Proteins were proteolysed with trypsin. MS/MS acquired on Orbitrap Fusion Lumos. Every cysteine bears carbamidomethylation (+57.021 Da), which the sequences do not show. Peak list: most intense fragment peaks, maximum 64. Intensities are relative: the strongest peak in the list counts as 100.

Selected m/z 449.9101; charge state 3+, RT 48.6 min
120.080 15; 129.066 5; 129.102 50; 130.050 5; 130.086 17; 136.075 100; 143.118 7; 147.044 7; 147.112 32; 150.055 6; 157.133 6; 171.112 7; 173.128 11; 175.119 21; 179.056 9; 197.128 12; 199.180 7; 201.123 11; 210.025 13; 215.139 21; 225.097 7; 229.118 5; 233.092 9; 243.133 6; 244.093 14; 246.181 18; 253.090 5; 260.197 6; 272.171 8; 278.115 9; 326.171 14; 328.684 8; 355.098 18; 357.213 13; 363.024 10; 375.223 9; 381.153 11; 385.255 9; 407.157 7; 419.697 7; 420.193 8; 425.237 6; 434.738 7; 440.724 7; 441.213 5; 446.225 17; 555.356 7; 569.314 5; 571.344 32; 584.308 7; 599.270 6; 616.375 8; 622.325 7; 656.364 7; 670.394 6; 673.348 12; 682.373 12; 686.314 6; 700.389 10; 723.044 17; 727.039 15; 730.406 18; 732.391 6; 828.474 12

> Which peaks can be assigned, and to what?
y1-H2O: 129.102
y1-NH3: 130.086
immonium Y: 136.075
y1: 147.112
y2: 246.181
b2: 278.115
internal EPV: 326.171
y3-H2O: 357.213
y3: 375.223
b3: 407.157
internal PVEV: 425.237
y5: 571.344
y10-NH3(2+): 584.308
y6-H2O: 682.373
y6: 700.389
y7: 828.474

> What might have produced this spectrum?
- YNEIKEPVEVK (near certain)

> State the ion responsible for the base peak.
m/z 136.075 = immonium Y; the immonium ion of tyrosine.

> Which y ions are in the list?
y1, y2, y3, y5, y6 and y7.

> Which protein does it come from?
CHK kinase-like domain-containing protein (g.11591, A0A1B6FYP0, Cuerna arida), residues 252 to 262.

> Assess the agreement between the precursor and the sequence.
The m/z calculates to 449.9100, so the error is +0.2 ppm.